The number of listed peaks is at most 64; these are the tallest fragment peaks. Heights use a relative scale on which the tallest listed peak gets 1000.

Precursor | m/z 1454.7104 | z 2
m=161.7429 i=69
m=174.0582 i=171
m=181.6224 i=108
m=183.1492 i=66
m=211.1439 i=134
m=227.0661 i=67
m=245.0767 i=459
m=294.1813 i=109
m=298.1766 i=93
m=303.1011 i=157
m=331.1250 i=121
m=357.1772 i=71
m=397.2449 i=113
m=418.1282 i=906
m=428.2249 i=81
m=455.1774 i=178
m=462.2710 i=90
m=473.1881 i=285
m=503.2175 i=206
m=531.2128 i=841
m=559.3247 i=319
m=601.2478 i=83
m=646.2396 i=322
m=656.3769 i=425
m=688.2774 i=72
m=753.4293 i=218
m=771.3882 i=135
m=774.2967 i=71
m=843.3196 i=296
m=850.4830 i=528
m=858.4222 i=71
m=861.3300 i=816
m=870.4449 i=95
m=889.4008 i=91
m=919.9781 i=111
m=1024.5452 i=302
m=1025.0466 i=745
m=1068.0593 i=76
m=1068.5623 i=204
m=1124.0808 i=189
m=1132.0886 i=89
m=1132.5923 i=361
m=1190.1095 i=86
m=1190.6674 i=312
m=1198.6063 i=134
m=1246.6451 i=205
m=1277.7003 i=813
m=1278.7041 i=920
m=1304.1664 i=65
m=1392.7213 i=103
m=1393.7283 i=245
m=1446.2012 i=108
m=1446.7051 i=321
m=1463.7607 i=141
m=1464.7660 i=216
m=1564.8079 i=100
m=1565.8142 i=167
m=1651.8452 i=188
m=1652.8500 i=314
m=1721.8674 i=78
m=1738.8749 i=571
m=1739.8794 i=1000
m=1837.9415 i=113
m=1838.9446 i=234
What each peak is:
* 1739.8794 = y17 13C
* 1278.7041 = y12 13C
* 418.1282 = b3
* 531.2128 = b4
* 861.3300 = b7
* 1277.7003 = y12
* 1738.8749 = y17
* 850.4830 = y8
* 245.0767 = int. ED
* 656.3769 = y6
* 646.2396 = b5
* 1446.7051 = parent-NH3++ 13C
* 559.3247 = y5
* 1652.8500 = y16 13C
* 1190.6674 = y11
* 1024.5452 = y20++
* 843.3196 = b7-H2O
* 473.1881 = int. EDLD
* 1838.9446 = y18 13C
* 753.4293 = y7
* 1464.7660 = y14 13C
* 503.2175 = a4
* 1651.8452 = y16
* 174.0582 = b1
* 1565.8142 = y15 13C
* 303.1011 = b2
* 1463.7607 = y14
* 211.1439 = int. PL
* 331.1250 = int. DQS
* 1837.9415 = y18
* 397.2449 = int. SPLV
* 294.1813 = y2
* 1446.2012 = parent-NH3++
* 1392.7213 = y13
* 1564.8079 = y15
* 298.1766 = int. SPL
* 462.2710 = y4
* 1132.0886 = y22++
* 428.2249 = int. SPSR
* 1068.0593 = y21++
* 774.2967 = b6
* 357.1772 = int. LDQ
* 227.0661 = int. ED-H2O
* 183.1492 = int. PL-CO
Proposed peptides:
1. [Acetyl]-MEDLDQSPLVSSTADSPSRPPPPPAFK (99%)
Modifications: acetylation on the N-terminus; Mass error: +3.5 ppm; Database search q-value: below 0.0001; Protein match: Reticulon (Rtn4, A0A9J7J7W4); Position in protein: 1-27; Measured neutral mass: 2907.406 Da; Stretches of unproven order: P8-L9, P17-R19, P24-A25, F26-K27

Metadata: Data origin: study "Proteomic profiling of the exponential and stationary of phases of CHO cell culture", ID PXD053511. The sample material stems from Cricetulus griseus. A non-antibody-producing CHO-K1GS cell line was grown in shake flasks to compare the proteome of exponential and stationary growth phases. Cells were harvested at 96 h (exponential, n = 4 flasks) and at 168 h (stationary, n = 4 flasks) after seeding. Experimental condition: strain: CHO-K1GS (non-antibody producing); material: cell pellet; medium: CD FortiCHO with 4 mM L-glutamine; treatment: cycloheximide before harvest; dose: 100 µg/ml for 5 min; time: 96 h (exponential phase). Enzymatic digestion was performed using trypsin. These are HCD spectra acquired on Orbitrap Eclipse.